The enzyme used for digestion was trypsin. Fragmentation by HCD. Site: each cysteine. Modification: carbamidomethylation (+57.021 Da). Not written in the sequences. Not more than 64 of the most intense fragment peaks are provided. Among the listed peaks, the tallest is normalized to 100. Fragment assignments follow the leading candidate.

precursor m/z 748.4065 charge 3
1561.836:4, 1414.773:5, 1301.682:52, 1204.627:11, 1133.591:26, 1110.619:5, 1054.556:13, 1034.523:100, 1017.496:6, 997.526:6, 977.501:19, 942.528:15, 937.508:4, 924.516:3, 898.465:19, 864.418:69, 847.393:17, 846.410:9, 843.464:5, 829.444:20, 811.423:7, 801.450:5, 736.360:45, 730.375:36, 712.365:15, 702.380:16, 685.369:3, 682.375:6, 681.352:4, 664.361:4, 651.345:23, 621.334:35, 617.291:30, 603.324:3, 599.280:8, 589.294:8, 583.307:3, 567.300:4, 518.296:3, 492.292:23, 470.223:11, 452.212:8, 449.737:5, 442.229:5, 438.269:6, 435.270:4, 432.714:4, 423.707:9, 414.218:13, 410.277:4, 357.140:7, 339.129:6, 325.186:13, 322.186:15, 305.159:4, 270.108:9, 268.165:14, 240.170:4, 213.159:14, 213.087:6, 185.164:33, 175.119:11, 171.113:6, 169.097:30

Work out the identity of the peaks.
int. PA: 169.097
int. AV: 171.113
y1: 175.119
a2: 185.164
int. PN(+0.98): 213.087
b2: 213.159
int. PAV: 268.165
int. PN(+0.98)G: 270.108
y2-NH3: 305.159
y2: 322.186
int. PAVG: 325.186
int. PN(+0.98)GS: 357.140
y7-H2O^2: 423.707
y7^2: 432.714
y3: 435.270
int. PAVGI: 438.269
int. PN(+0.98)GSL: 470.223
y4: 492.292
y10^2: 567.300
y5-H2O: 603.324
int. PN(+0.98)GSLF: 617.291
y5: 621.334
y12^2: 651.345
b7-H2O: 664.361
b7: 682.375
y6: 736.360
a8: 801.450
b8: 829.444
y7-H2O: 846.410
y7-NH3: 847.393
y7: 864.418
b9-H2O: 924.516
b9: 942.528
y8: 977.501
y9-NH3: 1017.496
y9: 1034.523
b11: 1110.619
y10: 1133.591
y11: 1204.627
y12: 1301.682
y13: 1414.773
y14: 1561.836

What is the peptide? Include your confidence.
VLPN(+0.98)GSLFLPAVGIQDEGIFR - high

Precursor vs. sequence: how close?
Since the calculated m/z is 748.4072, the error works out to -0.9 ppm.